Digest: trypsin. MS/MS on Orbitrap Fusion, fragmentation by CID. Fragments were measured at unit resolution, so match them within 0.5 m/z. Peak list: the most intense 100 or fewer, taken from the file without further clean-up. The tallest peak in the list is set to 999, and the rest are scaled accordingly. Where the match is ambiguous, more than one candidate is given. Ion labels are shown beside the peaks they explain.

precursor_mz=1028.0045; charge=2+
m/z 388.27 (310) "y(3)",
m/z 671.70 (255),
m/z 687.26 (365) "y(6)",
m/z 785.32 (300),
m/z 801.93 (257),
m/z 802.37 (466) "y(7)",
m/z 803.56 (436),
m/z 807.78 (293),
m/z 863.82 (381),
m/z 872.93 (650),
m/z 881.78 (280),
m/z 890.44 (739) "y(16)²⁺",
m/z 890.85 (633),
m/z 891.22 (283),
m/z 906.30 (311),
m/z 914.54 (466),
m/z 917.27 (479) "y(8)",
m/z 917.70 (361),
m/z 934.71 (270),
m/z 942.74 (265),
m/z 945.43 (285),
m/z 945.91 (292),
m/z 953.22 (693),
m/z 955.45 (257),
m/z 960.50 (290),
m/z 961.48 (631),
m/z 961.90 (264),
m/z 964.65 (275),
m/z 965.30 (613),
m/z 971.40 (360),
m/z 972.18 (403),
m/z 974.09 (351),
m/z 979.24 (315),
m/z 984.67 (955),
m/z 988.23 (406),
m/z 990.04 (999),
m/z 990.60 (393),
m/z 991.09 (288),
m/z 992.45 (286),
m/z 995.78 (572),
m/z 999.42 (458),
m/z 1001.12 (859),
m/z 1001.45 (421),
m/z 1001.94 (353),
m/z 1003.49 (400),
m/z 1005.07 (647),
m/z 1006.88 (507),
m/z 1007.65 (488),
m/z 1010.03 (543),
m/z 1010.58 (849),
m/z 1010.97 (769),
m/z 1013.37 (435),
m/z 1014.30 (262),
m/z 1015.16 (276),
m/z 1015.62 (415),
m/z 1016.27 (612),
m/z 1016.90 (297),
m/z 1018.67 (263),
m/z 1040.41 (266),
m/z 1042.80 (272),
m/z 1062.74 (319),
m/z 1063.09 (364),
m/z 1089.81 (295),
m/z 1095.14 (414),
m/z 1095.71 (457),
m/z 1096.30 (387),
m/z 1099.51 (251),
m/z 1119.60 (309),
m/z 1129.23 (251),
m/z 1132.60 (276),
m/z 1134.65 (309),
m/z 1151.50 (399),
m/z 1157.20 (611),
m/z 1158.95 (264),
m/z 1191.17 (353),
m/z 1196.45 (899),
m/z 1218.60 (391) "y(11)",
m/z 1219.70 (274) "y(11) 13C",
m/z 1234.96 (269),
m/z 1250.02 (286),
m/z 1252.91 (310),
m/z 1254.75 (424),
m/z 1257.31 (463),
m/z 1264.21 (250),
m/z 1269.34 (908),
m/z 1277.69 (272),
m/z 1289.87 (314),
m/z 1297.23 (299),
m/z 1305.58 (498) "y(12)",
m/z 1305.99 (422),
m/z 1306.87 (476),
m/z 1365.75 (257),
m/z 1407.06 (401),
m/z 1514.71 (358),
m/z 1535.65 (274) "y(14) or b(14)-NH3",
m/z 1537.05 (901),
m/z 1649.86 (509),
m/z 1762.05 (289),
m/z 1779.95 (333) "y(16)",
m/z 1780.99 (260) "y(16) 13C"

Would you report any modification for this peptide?
None.

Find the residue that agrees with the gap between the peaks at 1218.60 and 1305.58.
A gap of 86.98 fits serine (S), residue mass 87.03.

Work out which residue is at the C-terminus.
K = lysine.

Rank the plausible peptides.
FQMLETSSVDDDLADLKK, probability 99%

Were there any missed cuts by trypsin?
1 found, after K17.

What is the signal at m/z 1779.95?
m/z 1779.95 corresponds to y(16), i.e. the last 16 residues (MLETSSVDDDLADLKK), charge 1+.

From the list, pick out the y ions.
y3, y6, y7, y8, y11, y12 and y16.